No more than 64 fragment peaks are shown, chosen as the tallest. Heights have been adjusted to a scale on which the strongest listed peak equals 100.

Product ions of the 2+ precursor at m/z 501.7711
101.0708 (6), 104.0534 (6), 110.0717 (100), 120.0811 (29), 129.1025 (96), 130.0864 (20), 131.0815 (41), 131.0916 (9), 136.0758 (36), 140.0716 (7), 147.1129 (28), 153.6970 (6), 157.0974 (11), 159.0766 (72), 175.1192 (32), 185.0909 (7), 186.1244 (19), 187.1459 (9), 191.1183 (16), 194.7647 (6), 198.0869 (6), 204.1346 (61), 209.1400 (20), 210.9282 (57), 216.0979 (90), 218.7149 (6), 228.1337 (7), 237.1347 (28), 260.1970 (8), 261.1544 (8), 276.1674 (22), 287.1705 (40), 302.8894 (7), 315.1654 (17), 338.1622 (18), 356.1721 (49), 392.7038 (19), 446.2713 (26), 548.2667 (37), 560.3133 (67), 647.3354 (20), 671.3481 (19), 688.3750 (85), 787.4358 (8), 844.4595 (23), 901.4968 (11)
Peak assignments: 101.0708: immonium Q | 131.0815: a2 | 159.0766: b2 | 175.1192: y1 | 198.0869: b3-H2O | 216.0979: b3 | 276.1674: y2 | 287.1705: a4 | 315.1654: b4 | 446.2713: y4 | 560.3133: y5 | 671.3481: y6-NH3 | 688.3750: y6 | 787.4358: y7 | 844.4595: y8 | 901.4968: y9
Best match: TGGVQNGITR [99%]
Modified residues: none; Monoisotopic mass: 1001.5254 Da; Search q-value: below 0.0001; Protein: Dihydroxy-acid dehydratase (ilvD, P51785); Organism: Bacillus subtilis; Precursor neutral mass: 1001.528 Da; Stretches of unproven order: G7-I8

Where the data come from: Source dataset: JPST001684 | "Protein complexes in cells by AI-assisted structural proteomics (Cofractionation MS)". Source organism: Bacillus subtilis subsp. subtilis str. 168. The sample: strain: 168. The protease here was trypsin. Instrument | Q Exactive.